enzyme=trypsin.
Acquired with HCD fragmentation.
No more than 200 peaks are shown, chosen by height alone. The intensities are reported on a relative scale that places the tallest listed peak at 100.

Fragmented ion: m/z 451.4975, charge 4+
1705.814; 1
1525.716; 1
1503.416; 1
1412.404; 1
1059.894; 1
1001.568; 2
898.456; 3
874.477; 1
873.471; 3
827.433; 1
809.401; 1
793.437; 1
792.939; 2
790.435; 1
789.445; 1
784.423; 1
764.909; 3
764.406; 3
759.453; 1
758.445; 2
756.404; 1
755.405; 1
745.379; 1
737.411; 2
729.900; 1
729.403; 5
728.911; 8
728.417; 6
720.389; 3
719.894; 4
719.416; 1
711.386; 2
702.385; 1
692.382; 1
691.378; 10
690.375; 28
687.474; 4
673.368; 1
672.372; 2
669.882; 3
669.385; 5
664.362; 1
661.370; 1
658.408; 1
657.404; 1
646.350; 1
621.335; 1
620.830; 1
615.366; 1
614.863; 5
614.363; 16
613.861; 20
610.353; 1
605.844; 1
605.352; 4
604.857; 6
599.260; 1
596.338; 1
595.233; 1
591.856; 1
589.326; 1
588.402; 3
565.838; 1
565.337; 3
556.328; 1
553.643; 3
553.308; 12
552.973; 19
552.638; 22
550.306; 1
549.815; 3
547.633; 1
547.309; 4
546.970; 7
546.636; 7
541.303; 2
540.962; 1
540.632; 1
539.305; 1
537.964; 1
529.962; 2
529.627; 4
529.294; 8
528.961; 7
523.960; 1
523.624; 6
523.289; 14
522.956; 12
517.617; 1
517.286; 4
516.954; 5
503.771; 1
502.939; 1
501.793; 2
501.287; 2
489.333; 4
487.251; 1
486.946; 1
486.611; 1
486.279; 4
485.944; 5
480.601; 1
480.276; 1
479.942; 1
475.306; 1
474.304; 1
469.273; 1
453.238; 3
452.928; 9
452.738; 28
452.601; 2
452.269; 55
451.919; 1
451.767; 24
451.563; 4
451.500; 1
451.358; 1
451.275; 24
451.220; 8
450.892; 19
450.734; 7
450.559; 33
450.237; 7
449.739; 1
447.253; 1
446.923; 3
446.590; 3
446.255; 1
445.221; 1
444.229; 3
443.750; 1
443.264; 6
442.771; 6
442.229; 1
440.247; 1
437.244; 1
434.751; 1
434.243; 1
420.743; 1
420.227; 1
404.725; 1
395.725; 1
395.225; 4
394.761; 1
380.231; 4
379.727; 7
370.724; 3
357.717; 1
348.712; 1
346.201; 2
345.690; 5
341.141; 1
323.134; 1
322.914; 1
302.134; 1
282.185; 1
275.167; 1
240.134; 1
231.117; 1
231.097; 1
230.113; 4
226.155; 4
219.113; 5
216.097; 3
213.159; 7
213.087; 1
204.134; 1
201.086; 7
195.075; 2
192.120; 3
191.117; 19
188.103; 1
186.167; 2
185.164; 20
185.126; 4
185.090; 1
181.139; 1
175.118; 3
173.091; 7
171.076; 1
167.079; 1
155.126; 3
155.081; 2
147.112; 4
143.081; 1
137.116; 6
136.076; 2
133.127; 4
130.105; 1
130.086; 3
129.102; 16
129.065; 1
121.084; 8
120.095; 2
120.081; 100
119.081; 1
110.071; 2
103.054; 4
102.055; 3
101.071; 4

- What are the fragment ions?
  y1 (147.112); y5 (657.404); y6 (758.445); y6++ (379.727); y7 (873.471); y7++ (437.244); y8 (1001.568); y8++ (501.287); y9++ (565.337); y10++ (613.861); y12++ (728.417); y12+++ (485.944); y13++ (792.939); y13+++ (528.961); y14+++ (552.638); b2 (219.113); b13++ (764.406); y1-H2O (129.102); y1-NH3 (130.086); y6-H2O++ (370.724); y9-H2O++ (556.328); y10-H2O++ (604.857); y11-NH3++ (669.385); y12-H2O++ (719.416); y12-NH3++ (719.894); y13-NH3++ (784.423); b13-H2O++ (755.405); a2 (191.117); precursor++++ (451.500); AE-CO internal (173.091); AE internal (201.086); ET-H2O internal (213.087); PK internal (226.155); TQ internal (230.113); ET internal (231.097); AET internal (302.134); KDTP internal (442.229); PKKD internal (469.273); imm Q (101.071); imm E (102.055); imm F (120.081); imm F M+1 (121.084); y1-H2O M+1 (130.105); a2 M+1 (192.120); TQ internal M+1 (231.117); y6++ M+1 (380.231); y12+++ M+1 (486.279); y12+++ M+2 (486.611); y12+++ M+3 (486.946); y8++ M+1 (501.793); y13+++ M+1 (529.294); y13+++ M+2 (529.627); y13+++ M+3 (529.962); y14+++ M+1 (552.973); y14+++ M+2 (553.308); y14+++ M+3 (553.643); y9++ M+1 (565.838); y10++ M+1 (614.363); y10++ M+2 (614.863); y10++ M+3 (615.366); y5 M+1 (658.408); y11-NH3++ M+1 (669.882); y6 M+1 (759.453); b13++ M+1 (764.909); y13++ M+1 (793.437); y7 M+1 (874.477)

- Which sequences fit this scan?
  FAETQPKKDTPRKEK
Confidence: 99%

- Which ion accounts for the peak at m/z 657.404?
  The peak at m/z 657.404 is y5: the last 5 residues (PRKEK), charge 1+.

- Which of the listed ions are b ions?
  b2 and b13.